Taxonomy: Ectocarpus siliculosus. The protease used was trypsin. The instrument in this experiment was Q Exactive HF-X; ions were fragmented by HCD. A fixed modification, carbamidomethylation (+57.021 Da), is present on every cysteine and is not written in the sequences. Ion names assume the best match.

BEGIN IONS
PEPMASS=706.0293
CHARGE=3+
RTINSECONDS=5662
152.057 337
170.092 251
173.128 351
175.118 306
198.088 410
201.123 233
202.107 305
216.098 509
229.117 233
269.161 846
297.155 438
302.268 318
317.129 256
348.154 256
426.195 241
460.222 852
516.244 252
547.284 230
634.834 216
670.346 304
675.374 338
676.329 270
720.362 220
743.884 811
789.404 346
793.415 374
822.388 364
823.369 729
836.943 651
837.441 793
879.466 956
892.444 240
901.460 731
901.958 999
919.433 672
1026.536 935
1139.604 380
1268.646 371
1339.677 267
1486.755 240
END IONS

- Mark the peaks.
  internal TV-CO: 173.128
y1: 175.118
b3-H2O: 198.088
internal TV: 201.123
b3: 216.098
internal VE: 229.117
b4-H2O: 297.155
internal FAE: 348.154
b5-H2O: 426.195
y5: 547.284
y11^2: 634.834
y12^2: 670.346
y6: 675.374
y13^2: 743.884
y14^2: 793.415
y15^2: 836.943
y15^2 13C: 837.441
y8: 879.466
y16-H2O^2: 892.444
y16^2: 901.460
y16^2 13C: 901.958
y9: 1026.536
y10: 1139.604
y11: 1268.646
y12: 1339.677
y13: 1486.755

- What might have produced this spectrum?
  GGTVESVFAELFGFKEGVSR
Confidence: 0.99
Other candidates: n/a

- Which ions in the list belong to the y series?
  y1, y5, y6, y8, y9, y10, y11, y12, y13, y14, y15 and y16.

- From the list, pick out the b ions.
  b3.